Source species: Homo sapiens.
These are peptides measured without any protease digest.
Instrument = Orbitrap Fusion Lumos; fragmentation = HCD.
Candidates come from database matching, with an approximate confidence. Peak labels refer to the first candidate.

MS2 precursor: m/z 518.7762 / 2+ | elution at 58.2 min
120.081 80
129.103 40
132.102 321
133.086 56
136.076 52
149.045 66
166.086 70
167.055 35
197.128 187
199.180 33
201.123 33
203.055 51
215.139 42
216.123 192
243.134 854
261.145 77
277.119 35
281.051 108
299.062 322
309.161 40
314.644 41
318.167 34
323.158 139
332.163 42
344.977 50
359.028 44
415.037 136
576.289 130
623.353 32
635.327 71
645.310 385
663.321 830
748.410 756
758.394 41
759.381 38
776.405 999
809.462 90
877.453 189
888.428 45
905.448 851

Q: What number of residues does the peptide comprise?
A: Its length is 9 residues.

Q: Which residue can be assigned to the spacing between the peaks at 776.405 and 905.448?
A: The gap is 129.043, which matches glutamate (E), residue mass 129.043.

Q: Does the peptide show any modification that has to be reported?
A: No modification to report.

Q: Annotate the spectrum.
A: F immonium = 120.081, y1 = 132.102, int SI = 201.123, y2-H2O = 243.134, y2 = 261.145, b6-H2O++ = 323.158, b6++ = 332.163, b5 = 576.289, a6 = 635.327, b6-H2O = 645.310, b6 = 663.321, a7 = 748.410, b7-H2O = 758.394, b7-NH3 = 759.381, b7 = 776.405, a8 = 877.453, b8-NH3 = 888.428, b8 = 905.448

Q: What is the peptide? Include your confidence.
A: RTFNGSIEL
Estimated probability: 99%

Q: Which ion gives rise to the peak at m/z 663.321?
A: At m/z 663.321 the ion is b6, which denotes the first 6 residues (RTFNGS), charge 1+.

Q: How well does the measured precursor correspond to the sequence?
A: +2.8 ppm, based on a calculated m/z of 518.7747.